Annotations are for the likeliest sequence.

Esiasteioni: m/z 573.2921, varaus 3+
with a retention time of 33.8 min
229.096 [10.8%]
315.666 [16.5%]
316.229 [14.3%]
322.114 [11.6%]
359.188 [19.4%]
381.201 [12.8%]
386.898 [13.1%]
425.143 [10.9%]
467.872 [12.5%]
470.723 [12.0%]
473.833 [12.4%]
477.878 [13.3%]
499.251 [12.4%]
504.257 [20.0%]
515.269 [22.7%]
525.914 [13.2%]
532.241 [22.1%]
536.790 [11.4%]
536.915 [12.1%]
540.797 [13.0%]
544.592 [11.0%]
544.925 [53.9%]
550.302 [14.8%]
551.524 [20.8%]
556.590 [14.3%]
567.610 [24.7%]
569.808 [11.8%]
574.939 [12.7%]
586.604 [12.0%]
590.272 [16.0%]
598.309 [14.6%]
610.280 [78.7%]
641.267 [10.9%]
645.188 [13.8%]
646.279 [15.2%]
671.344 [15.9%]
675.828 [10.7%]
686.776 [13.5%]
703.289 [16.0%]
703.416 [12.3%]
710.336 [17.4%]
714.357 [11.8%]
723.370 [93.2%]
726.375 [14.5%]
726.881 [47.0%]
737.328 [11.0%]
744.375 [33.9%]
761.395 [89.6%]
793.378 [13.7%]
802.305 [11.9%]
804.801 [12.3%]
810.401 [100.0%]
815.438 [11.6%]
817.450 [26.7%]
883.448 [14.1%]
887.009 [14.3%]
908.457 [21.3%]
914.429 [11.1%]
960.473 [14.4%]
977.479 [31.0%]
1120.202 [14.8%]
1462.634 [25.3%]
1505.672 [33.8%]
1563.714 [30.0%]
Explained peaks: y5+ (610.28), y6+ +L (723.37), y7+ +S (810.40), b6+ (761.40), b6++ (381.20), b7+ +F (908.46), b10++ +SLS (598.31), y7-NH3+ (793.38), y8-NH3++ (470.72), b5-NH3++ (315.67), b6-NH3+ (744.38), b8-H2O+ (977.48), precursor-NH3+++ (567.61)
Best hit: KYIQNNFSLSDFNK, 0.45; else KYIQNNFSISDFNK, 0.45
I/L variants: identical fragment masses.

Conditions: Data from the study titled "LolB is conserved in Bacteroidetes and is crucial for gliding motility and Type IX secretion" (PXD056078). Species of origin: Flavobacterium johnsoniae. Protein digestion was performed with trypsin. The data come from timsTOF Pro.